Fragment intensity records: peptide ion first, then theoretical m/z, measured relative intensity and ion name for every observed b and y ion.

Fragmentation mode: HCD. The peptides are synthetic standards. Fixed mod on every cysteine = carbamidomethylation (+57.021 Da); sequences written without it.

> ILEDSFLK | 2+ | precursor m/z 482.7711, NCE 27
```text
147.113: 3 "y1"
227.175: 24 "b2"
260.197: 5 "y2"
407.265: 2 "y3"
426.229: 4 "y7²⁺"
494.297: 9 "y4"
609.324: 13 "y5"
705.345: 1 "b6"
738.367: 100 "y6"
851.451: 57 "y7"
```

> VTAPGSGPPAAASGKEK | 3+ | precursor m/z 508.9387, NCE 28
```text
201.123: 8 "b2"
310.174: 1 "y6²⁺"
345.693: 2 "y7²⁺"
461.272: 2 "y4"
478.264: 7 "y10²⁺"
506.775: 3 "y11²⁺"
548.304: 6 "y5"
550.291: 4 "y12²⁺"
570.288: 2 "b7"
578.801: 13 "y13²⁺"
619.341: 7 "y6"
627.328: 100 "y14²⁺"
662.846: 33 "y15²⁺"
690.378: 5 "y7"
713.370: 5 "y16²⁺"
761.415: 2 "y8"
858.468: 7 "y9"
955.521: 5 "y10"
1012.542: 2 "y11"
1099.574: 1 "y12"
1156.596: 2 "y13"
```

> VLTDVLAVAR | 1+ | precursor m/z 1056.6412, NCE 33
```text
175.119: 39 "y1"
213.160: 12 "b2"
246.156: 9 "y2"
314.207: 3 "b3"
345.224: 6 "y3"
416.262: 9 "y4"
429.234: 36 "b4"
528.303: 25 "b5"
529.346: 6 "y5"
628.414: 100 "y6"
641.387: 11 "b6"
712.424: 17 "b7"
743.441: 7 "y7"
811.492: 4 "b8"
844.489: 2 "y8"
```

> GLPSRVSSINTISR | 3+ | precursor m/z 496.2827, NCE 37
```text
171.113: 9 "b2"
175.119: 23 "y1"
262.151: 12 "y2"
375.235: 13 "y3"
476.283: 16 "y4"
566.825: 3 "y10²⁺"
590.326: 29 "y5"
610.341: 11 "y11²⁺"
658.868: 100 "y12²⁺"
697.399: 1 "b7"
703.410: 3 "y6"
784.431: 3 "b8"
790.442: 3 "y7"
877.474: 8 "y8"
976.542: 7 "y9"
```

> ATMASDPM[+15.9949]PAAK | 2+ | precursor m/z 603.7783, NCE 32
```text
147.113: 9 "y1"
173.092: 19 "b2"
218.150: 6 "y2"
289.187: 1 "y3"
304.133: 16 "b3"
315.668: 4 "y6²⁺"
375.170: 7 "b4"
386.240: 39 "y4"
533.275: 3 "y5"
630.328: 100 "y6"
745.355: 12 "y7"
832.387: 45 "y8"
903.424: 39 "y9"
1034.464: 14 "y10"
```

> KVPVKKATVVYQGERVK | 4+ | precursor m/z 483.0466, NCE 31
```text
147.113: 8 "y1"
228.171: 17 "b2"
294.677: 3 "y5²⁺"
325.223: 10 "b3"
340.745: 3 "b6²⁺"
358.706: 6 "y6²⁺"
376.263: 1 "b7²⁺"
402.282: 4 "y3"
424.292: 3 "b4"
440.238: 20 "y7²⁺"
459.933: 4 "y12³⁺"
476.321: 3 "b9²⁺"
489.772: 8 "y8²⁺"
502.631: 4 "y13³⁺"
525.855: 8 "b10²⁺"
531.325: 6 "y4"
535.654: 3 "y14³⁺"
539.306: 6 "y9²⁺"
552.387: 3 "b5"
562.002: 6 "b15³⁺"
568.005: 100 "y15³⁺"
588.346: 61 "y5"
589.830: 8 "y10²⁺"
601.028: 10 "y16³⁺"
607.387: 4 "b11²⁺"
625.349: 17 "y11²⁺"
689.396: 14 "y12²⁺"
716.405: 27 "y6"
753.444: 14 "y13²⁺"
802.978: 4 "y14²⁺"
879.468: 23 "y7"
978.537: 6 "y8"
```

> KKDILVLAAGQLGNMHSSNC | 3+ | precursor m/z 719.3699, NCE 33
```text
129.102: 22 "b2²⁺"
179.048: 100 "y1"
257.197: 10 "b2"
293.091: 12 "y2"
349.234: 4 "b6²⁺"
372.224: 5 "b3"
380.123: 3 "y3"
405.776: 7 "b7²⁺"
441.295: 10 "b8²⁺"
467.155: 4 "y4"
476.813: 6 "b9²⁺"
485.308: 15 "b4"
505.324: 6 "b10²⁺"
569.353: 15 "b11²⁺"
598.392: 26 "b5"
604.214: 38 "y5"
625.895: 4 "b12²⁺"
697.461: 49 "b6"
735.255: 16 "y6"
810.545: 27 "b7"
849.298: 12 "y7"
881.582: 34 "b8"
906.319: 82 "y8"
952.619: 18 "b9"
1009.640: 17 "b10"
1019.403: 38 "y9"
1137.699: 19 "b11"
1204.483: 16 "y11"
1275.521: 6 "y12"
1346.558: 3 "y13"
```

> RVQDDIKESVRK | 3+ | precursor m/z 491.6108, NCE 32
```text
147.113: 1 "y1"
256.177: 2 "b2"
309.682: 3 "y5²⁺"
373.730: 18 "y6²⁺"
384.235: 3 "b3"
402.282: 2 "y3"
430.272: 20 "y7²⁺"
487.785: 3 "y8²⁺"
489.314: 18 "y4"
492.759: 4 "b8²⁺"
499.262: 13 "b4"
614.289: 100 "b5"
618.357: 61 "y5"
727.373: 19 "b6"
746.452: 17 "y6"
855.468: 2 "b7"
```

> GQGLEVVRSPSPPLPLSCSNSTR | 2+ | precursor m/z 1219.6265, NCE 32
```text
175.119: 100 "y1"
839.473: 100 "b8"
926.505: 50 "b9"
977.512: 100 "y18²⁺"
1021.473: 50 "y9"
1110.590: 100 "b11"
1328.663: 100 "y12"
1417.780: 100 "b14"
1512.748: 100 "y14"
1599.780: 50 "y15"
```

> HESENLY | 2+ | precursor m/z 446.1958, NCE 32
```text
182.081: 77 "y1"
267.109: 63 "b2"
295.165: 6 "y2"
354.141: 17 "b3"
483.183: 42 "b4"
597.226: 100 "b5"
710.310: 21 "b6"
```

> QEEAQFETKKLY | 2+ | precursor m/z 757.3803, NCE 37
```text
182.081: 53 "y1"
258.108: 100 "b2"
295.165: 47 "y2"
387.151: 67 "b3"
423.260: 81 "y3"
458.188: 39 "b4"
551.355: 36 "y4"
652.403: 25 "y5"
781.445: 17 "y6"
928.514: 33 "y7"
1256.652: 8 "y10"
```

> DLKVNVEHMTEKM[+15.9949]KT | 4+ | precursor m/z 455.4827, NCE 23
```text
120.066: 9 "y1"
229.118: 11 "b2"
262.149: 5 "y4²⁺"
285.666: 4 "b5²⁺"
341.165: 7 "y8³⁺"
384.179: 7 "y9³⁺"
395.196: 4 "y3"
399.721: 4 "b7²⁺"
417.202: 5 "y10³⁺"
442.714: 9 "y7²⁺"
468.251: 5 "b8²⁺"
488.239: 12 "y12³⁺"
511.244: 47 "y8²⁺"
523.291: 2 "y4"
530.937: 100 "y13³⁺"
533.771: 2 "b9²⁺"
567.288: 18 "b14³⁺"
568.632: 16 "y14³⁺"
570.325: 21 "b5"
575.765: 23 "y9²⁺"
625.299: 5 "y10²⁺"
648.816: 4 "b11²⁺"
652.333: 2 "y5"
669.393: 9 "b6"
682.321: 4 "y11²⁺"
731.855: 4 "y12²⁺"
```

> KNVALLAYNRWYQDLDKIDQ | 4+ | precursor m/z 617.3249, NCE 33
```text
147.076: 29 "y1"
243.145: 6 "b2"
262.103: 13 "y2"
320.213: 5 "b6²⁺"
342.214: 10 "b3"
355.732: 2 "b7²⁺"
366.200: 2 "y6²⁺"
375.187: 8 "y3"
413.251: 25 "b4"
503.282: 13 "y4"
526.335: 100 "b5"
572.335: 12 "b10²⁺"
618.309: 41 "y5"
639.419: 49 "b6"
665.375: 10 "b11²⁺"
710.456: 26 "b7"
731.393: 16 "y6"
740.365: 6 "y11²⁺"
746.907: 11 "b12²⁺"
774.074: 4 "b19³⁺"
797.386: 20 "y12²⁺"
810.936: 2 "b13²⁺"
846.420: 20 "y7"
868.449: 15 "b14²⁺"
873.519: 1 "b8"
878.918: 25 "y13²⁺"
914.437: 21 "y14²⁺"
970.979: 2 "y15²⁺"
974.479: 3 "y8"
1323.622: 1 "y10"
```